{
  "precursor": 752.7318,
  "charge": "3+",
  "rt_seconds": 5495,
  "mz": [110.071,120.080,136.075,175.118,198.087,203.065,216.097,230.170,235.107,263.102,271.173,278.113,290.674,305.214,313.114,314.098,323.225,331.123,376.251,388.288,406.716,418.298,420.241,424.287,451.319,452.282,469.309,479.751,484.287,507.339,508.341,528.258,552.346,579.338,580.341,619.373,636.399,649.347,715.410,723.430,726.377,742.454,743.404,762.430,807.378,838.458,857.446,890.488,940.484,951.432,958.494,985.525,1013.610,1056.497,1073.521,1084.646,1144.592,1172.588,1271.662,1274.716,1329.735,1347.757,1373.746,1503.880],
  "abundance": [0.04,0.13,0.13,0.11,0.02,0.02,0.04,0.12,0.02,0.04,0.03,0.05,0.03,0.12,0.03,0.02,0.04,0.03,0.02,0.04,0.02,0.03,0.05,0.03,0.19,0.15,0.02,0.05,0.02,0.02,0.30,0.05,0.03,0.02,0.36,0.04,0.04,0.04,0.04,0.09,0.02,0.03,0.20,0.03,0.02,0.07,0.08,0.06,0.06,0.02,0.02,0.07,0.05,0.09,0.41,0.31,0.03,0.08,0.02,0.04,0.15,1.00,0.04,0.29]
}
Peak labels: 451.319 is y1, 508.341 is y2, 636.399 is y3, 723.430 is y4, 838.458 is y5, 985.525 is y6, 452.282 is b1, 580.341 is b2, 743.404 is b3, 857.446 is b4, 958.494 is b5, 1073.521 is b6, 1172.588 is b7, 1271.662 is b8, 619.373 is y3-17, 726.377 is b3-17, 940.484 is b5-18, 1056.497 is b6-17, 424.287 is a1, 552.346 is a2, 715.410 is a3, 1144.592 is a7, 198.087 is internal NT-18, 203.065 is internal DS, 216.097 is internal NT, 235.107 is internal FD-28, 263.102 is internal FD, 278.113 is internal YN, 313.114 is internal NTD-18, 331.123 is internal NTD, 120.080 is imm F, 136.075 is imm Y, 305.214 is whole tag
Peptide call: [TMTpro]-FQYNTDVVFDSQGK[TMTpro] - 0.99
PTMs: a TMTpro tag on the N-terminus and a TMTpro tag on K14; Molecular formula: C90[13C]14H156N20[15N]4O31; Calculated mass: 2255.1719 Da; Cleavages seen: 13 of 13; Residues the ladder does not order: none

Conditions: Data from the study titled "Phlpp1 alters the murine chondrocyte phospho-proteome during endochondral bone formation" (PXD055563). Sample origin: Mus musculus. Conditions of this sample: material: chondrocytes; extract: total protein (unenriched); fraction: 07. The protein sample was treated with trypsin for digestion. MS instrument: Orbitrap Fusion Lumos.